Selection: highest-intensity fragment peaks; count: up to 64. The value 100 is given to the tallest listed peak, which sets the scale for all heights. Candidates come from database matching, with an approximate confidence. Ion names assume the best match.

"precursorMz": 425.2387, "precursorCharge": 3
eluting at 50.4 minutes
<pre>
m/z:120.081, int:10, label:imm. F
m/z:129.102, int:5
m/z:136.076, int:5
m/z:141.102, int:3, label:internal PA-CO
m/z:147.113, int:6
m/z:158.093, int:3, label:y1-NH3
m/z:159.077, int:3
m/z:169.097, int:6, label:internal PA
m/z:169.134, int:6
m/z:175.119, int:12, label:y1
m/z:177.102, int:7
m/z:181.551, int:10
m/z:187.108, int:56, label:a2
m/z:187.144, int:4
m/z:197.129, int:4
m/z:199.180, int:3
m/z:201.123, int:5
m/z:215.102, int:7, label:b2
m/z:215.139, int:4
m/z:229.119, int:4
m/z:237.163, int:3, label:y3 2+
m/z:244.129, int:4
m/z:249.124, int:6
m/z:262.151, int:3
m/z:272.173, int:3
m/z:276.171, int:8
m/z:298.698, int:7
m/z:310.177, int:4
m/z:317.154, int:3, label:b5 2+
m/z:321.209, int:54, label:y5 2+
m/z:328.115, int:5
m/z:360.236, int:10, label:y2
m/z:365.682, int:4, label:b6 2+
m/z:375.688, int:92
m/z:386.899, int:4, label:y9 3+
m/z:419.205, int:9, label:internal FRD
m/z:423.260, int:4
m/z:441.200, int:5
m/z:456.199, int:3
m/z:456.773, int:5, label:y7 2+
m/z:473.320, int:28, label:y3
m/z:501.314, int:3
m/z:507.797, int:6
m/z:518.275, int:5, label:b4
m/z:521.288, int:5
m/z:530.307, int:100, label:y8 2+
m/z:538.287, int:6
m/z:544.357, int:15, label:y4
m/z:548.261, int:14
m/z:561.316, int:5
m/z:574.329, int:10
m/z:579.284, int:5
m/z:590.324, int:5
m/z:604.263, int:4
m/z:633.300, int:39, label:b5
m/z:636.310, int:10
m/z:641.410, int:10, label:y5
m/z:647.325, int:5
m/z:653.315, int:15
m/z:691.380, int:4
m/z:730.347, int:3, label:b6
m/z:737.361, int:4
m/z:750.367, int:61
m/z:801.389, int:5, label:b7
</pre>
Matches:
- DVFRDPALK[Carbamidomethyl]R | 0.90
Mods: carbamidomethylation on K9
Molecular formula: C56H92N18O16
Bonds covered: 9 of 9
From protein: Large ribosomal subunit protein eL27 (Rpl27, P61358)
Order taken from the database: none

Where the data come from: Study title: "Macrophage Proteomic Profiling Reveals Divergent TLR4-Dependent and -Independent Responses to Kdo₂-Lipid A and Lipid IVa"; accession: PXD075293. The sample was taken from Mus musculus. Experimental condition: strain: immortalized bone-marrow-derived macrophages (iBMDM); material: cells; genotype: wild type; treatment: Pam3CSK4 priming then transfected Kdo2-lipid A (double stimulation); time: 6 h priming then 24 h transfection. The digestion used trypsin. The instrument was LTQ Orbitrap Elite, and the fragmentation method was HCD.